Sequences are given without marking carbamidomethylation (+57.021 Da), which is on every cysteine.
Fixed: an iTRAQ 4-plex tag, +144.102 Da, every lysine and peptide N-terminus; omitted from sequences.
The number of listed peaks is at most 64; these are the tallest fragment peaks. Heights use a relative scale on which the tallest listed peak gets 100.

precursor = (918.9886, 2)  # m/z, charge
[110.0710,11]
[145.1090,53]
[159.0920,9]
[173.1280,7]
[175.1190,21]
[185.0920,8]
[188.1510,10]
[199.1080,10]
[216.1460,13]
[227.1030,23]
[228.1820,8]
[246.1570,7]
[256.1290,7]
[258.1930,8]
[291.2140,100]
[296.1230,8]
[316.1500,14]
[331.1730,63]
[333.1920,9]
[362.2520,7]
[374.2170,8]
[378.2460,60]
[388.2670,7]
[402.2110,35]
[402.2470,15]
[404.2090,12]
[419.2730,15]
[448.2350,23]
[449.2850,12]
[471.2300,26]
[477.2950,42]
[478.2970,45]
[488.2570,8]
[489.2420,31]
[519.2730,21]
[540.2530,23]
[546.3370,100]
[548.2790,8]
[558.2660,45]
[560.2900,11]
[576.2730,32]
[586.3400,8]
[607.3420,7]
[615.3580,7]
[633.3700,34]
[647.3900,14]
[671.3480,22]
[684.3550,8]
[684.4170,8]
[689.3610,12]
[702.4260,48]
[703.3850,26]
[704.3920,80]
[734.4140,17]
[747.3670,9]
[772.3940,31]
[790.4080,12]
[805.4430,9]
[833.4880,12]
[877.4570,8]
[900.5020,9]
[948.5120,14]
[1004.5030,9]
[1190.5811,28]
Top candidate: ADASSLTVDVTSPASK
Probability: 0.99
Modifications: only the fixed ones
Formula: C72[13C]6H133N19[15N]2O29
Theoretical neutral mass: 1835.9720 Da
Source protein: Golgi reassembly-stacking protein 2 (Gorasp2, Q99JX3)
Observed mass: 1835.963 Da
Fragment ions: 291.2140 -> y1, 378.2460 -> y2, 449.2850 -> y3, 546.3370 -> y4, 633.3700 -> y5, 734.4140 -> y6, 833.4880 -> y7, 948.5120 -> y8, 216.1460 -> b1, 331.1730 -> b2, 402.2110 -> b3, 489.2420 -> b4, 576.2730 -> b5, 689.3610 -> b6, 790.4080 -> b7, 1004.5030 -> b9, 615.3580 -> y5-H2O, 471.2300 -> b4-H2O, 558.2660 -> b5-H2O, 671.3480 -> b6-H2O, 772.3940 -> b7-H2O, 188.1510 -> a1, 374.2170 -> a3, 548.2790 -> a5, 185.0920 -> internal-SP, 256.1290 -> internal-SPA, 316.1500 -> internal-TVD, 145.1090 -> cleaved tag

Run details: The analysed material came from Mus musculus. Recorded for this sample: material: sperm; itraq mix: Cmtm4 knockout and wild type. The peptides result from digestion with trypsin. The data come from Q Exactive.